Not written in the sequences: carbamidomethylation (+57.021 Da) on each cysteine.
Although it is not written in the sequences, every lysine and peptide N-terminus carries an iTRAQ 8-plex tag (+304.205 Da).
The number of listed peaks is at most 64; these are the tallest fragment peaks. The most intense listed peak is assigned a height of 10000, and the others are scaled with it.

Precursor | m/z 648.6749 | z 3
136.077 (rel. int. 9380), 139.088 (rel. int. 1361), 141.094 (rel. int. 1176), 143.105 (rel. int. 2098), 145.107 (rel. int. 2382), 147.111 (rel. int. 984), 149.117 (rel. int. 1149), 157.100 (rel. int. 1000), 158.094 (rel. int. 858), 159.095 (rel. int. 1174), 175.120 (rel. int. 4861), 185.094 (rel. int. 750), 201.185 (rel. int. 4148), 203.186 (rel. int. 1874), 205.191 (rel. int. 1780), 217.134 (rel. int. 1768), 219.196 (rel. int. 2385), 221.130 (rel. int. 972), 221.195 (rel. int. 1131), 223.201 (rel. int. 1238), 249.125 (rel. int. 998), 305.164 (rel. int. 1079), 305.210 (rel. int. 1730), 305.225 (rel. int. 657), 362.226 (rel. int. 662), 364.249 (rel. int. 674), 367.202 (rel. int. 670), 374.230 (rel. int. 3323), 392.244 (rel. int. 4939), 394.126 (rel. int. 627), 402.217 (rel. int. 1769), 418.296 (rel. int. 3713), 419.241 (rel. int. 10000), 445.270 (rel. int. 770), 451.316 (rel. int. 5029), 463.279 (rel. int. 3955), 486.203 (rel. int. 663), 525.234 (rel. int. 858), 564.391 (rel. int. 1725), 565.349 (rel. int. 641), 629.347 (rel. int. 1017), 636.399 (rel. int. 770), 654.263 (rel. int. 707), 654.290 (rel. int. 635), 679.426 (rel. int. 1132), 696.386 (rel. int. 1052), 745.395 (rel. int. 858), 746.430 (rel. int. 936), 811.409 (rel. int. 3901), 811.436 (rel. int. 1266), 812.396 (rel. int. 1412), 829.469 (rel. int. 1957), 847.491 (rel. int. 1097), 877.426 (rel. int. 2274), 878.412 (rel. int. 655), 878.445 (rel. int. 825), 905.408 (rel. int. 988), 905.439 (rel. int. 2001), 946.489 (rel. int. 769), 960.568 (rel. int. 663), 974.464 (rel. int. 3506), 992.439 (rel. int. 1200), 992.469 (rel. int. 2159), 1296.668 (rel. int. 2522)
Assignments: Imm-Y (136.077); whole tag (305.210); b1+ (418.296); y1+ (451.316); y2+ (564.391); y3+ (679.426); b3+ (696.386); b4+ (811.409); b5+ (974.464)
Putative peptide: IYDDYYQDLK, probability 99%
Modified residues: only the fixed ones; Elemental formula: C76[13C]14H134N18[15N]2O27; Calculated monoisotopic mass: 1943.0138 Da; Mass error: -5.6 ppm; Precursor neutral mass: 1943.003 Da

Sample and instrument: The analysed material came from Felis catus. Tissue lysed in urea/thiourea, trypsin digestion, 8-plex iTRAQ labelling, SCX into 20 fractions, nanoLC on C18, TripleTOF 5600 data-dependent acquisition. Conditions of this sample: time: 7 days post-infection. Proteins were subjected to digestion with trypsin. For these measurements the instrument was TripleTOF 5600.